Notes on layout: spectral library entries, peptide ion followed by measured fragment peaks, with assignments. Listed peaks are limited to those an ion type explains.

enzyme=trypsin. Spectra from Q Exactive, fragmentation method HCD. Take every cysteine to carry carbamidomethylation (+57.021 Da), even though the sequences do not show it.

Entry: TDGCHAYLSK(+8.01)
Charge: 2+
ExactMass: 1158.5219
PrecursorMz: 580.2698
peak_list:
  110.072: 0.46  # imm. H
  136.076: 1.00  # imm. Y
  137.117: 0.61  # y1-18
  155.128: 0.31  # y1
  189.087: 0.09  # a2
  217.082: 0.19  # b2
  224.149: 0.07  # y2-18
  242.160: 0.38  # y2
  348.194: 0.28  # int AYL
  472.228: 0.09  # y8^2
  571.267: 0.07  # precursor-18^2
  589.342: 0.08  # y5
  642.229: 0.09  # b6
  726.397: 0.08  # y6
  805.287: 0.09  # b7
Confidence: firm, 99%

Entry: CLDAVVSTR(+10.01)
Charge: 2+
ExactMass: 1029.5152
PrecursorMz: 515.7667
peak_list:
  133.043: 0.35  # a1
  185.128: 0.40  # y1
  246.127: 1.00  # a2
  274.122: 0.12  # b2
  373.207: 0.12  # y3
  389.150: 0.17  # b3
  472.279: 0.23  # y4
  571.347: 0.17  # y5
  642.383: 0.27  # y6
  757.411: 0.62  # y7
Confidence: firm, 99%

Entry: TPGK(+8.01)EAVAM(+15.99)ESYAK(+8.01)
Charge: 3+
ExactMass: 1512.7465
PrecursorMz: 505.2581
peak_list:
  102.056: 0.28  # imm. E
  136.076: 0.49  # imm. Y
  137.117: 1.00  # y1-18
  155.127: 0.41  # y1
  171.114: 0.25  # a2
  226.164: 0.26  # y2
  389.228: 0.08  # y3
  476.259: 0.27  # y4
  592.323: 0.08  # b6
  605.301: 0.26  # y5
  752.332: 0.09  # y6
  823.376: 0.10  # y7
Confidence: firm, 99%